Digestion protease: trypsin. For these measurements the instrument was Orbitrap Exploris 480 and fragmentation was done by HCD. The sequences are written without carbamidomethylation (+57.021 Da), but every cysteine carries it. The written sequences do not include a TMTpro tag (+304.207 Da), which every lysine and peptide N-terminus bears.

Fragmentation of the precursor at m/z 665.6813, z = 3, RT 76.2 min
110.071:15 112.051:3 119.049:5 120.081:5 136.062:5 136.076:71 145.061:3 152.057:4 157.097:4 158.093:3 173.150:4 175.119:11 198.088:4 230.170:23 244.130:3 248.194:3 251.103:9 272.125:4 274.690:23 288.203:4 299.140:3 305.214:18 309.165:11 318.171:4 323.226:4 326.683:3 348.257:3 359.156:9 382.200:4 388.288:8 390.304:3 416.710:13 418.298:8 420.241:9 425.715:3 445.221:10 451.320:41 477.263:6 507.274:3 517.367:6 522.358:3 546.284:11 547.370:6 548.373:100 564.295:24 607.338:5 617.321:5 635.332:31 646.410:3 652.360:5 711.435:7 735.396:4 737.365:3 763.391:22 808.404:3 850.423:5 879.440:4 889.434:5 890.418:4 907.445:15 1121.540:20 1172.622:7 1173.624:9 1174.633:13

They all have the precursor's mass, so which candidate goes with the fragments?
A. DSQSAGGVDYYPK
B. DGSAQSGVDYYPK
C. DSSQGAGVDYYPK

B.

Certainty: high
Fragment ions:
y2	548.37
Y immonium	136.08
y1	451.32
b4	635.33
b3	564.30
y2++	274.69
b5	763.39
b9	1121.54
tag ion	305.21
b7	907.45
b3-H2O	546.28
internal SGVD	359.16
b1	420.24
y3	711.44
b2	477.26
a4	607.34
b6	850.42
b4-H2O	617.32
b7-H2O	889.43
internal GVD	272.13
a5	735.40
internal GV	157.10
b7-NH3	890.42
internal SGV	244.13
internal GS	145.06